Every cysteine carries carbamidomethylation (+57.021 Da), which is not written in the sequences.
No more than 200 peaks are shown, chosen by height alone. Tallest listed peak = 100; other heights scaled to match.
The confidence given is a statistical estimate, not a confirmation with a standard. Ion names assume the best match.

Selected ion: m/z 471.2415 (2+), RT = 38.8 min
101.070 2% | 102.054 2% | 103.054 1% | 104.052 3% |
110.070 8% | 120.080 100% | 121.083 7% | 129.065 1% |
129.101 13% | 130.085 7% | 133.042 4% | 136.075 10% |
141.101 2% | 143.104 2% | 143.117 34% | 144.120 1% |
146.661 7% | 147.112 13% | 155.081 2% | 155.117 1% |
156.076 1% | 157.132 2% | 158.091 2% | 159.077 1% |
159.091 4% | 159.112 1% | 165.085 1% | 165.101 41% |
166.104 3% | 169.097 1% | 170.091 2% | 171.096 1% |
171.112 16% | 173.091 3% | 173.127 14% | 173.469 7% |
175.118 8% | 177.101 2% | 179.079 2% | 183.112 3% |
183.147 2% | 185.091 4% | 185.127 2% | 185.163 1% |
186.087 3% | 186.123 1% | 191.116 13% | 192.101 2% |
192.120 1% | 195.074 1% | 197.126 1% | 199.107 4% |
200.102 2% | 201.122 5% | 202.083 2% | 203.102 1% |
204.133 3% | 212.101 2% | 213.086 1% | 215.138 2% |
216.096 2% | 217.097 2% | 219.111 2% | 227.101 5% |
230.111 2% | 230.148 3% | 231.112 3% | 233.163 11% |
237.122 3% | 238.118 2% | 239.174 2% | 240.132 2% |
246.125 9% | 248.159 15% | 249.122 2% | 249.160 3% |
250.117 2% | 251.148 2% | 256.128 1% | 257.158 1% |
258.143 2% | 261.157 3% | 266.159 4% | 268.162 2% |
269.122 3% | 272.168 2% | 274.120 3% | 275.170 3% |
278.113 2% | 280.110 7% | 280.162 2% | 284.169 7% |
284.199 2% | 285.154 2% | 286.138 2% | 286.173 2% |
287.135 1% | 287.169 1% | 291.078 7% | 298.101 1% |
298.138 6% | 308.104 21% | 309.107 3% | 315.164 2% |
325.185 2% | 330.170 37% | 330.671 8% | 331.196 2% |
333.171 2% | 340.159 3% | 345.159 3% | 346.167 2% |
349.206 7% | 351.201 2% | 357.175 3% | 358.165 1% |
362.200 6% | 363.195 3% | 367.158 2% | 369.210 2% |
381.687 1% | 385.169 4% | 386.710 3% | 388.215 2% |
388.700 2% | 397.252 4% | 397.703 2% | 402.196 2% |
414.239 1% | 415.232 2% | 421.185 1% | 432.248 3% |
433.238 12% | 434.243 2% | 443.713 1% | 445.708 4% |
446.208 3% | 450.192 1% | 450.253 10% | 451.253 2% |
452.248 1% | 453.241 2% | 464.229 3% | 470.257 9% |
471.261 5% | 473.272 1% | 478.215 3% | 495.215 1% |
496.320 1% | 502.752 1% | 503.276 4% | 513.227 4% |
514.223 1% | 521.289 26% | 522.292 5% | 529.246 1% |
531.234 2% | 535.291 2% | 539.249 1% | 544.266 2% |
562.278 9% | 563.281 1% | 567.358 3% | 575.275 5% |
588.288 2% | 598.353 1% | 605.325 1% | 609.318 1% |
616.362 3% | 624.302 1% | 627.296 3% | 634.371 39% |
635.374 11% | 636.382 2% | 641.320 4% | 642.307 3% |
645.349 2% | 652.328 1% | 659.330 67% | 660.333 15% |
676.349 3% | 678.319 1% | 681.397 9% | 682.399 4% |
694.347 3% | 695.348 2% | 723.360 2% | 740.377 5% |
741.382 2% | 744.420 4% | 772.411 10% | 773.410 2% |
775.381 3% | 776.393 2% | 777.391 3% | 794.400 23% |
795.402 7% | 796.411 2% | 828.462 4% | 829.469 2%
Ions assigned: y1 = 147.112 | y2 = 248.159 | y3 = 349.206 | y4 = 450.253 | y5 = 521.289 | y6 = 634.371 | y7 = 794.400 | y7²⁺ = 397.703 | b2 = 308.104 | b3 = 421.185 | y1-H2O = 129.101 | y1-NH3 = 130.085 | y2-H2O = 230.148 | y3-H2O = 331.196 | y5-H2O = 503.276 | y6-H2O = 616.362 | y7-H2O = 776.393 | y7-H2O²⁺ = 388.700 | a2 = 280.110 | IAT-H2O internal = 268.162 | IAT internal = 286.173 | CIA internal = 345.159 | imm(F) = 120.080 | imm(C(cam)) = 133.042 | imm(F) isotope = 121.083 | y2 isotope = 249.160 | b2 isotope = 309.107 | y4 isotope = 451.253 | y5 isotope = 522.292 | y6 isotope = 635.374 | y6 2nd isotope = 636.382 | y7 isotope = 795.402
Top candidate: FCIATTTK
Confidence: 99%
Modified residues: only the fixed ones
Share of listed intensity explained: 34%
Backbone bonds with an ion: 7 of 7
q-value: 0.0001
Residues the ladder does not order: none
Likely also present: GILPEASQK [z=2] - b2 = 171.112 | y2 = 275.170 | y3 = 362.200 | y4 = 433.238 | y5 = 562.278 | y6 = 659.330 | y7 = 772.411 | b8 = 796.411

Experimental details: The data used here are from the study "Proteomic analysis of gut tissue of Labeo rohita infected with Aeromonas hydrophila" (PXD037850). Material from Labeo rohita was analysed. The proteins underwent trypsin digestion. Mass spectrometer: Orbitrap Fusion. Fragmentation method: HCD.